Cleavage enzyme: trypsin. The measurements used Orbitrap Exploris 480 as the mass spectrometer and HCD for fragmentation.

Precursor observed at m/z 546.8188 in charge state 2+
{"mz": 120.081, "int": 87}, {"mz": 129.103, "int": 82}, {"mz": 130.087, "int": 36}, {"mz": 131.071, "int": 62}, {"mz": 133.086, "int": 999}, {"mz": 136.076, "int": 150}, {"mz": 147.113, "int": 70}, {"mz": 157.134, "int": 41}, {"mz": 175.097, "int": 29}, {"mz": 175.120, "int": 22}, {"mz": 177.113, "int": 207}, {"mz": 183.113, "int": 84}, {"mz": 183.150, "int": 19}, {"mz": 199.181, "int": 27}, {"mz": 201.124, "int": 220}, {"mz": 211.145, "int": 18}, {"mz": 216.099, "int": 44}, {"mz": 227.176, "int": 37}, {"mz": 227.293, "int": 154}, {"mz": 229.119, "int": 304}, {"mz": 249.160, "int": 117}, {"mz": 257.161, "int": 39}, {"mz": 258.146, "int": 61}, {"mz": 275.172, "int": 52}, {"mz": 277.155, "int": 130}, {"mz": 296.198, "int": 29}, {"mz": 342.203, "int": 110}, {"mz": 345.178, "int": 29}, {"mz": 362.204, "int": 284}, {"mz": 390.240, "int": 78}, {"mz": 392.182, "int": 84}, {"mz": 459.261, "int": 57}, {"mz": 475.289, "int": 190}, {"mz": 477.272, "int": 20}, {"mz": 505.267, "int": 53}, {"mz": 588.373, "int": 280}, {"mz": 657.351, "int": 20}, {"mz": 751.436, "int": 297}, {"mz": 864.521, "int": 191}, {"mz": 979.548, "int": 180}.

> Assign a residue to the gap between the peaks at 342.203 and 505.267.
With a residue mass of 163.063, tyrosine (Y) matches the gap of 163.064.

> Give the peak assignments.
147.113 (y(1)); 275.172 (y(2)); 362.204 (y(3)); 475.289 (y(4)); 588.373 (y(5)); 751.436 (y(6)); 864.521 (y(7)); 979.548 (y(8)); 229.119 (b(2)); 342.203 (b(3)); 505.267 (b(4)); 129.103 (y(1)-H2O); 130.087 (y(1)-NH3); 257.161 (y(2)-H2O); 258.146 (y(2)-NH3); 345.178 (y(3)-NH3); 201.124 (a(2)); 477.272 (a(4)); 199.181 (internal-LL-CO); 216.099 (internal-SQ); 227.176 (internal-LL); 249.160 (internal-LY-CO); 277.155 (internal-LY); 390.240 (internal-LYL); 392.182 (internal-DLY); 136.076 (Imm-Y)

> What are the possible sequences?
{"LDLYLLSQK": "confident, 99%"}

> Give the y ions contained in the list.
y1, y2, y3, y4, y5, y6, y7 and y8.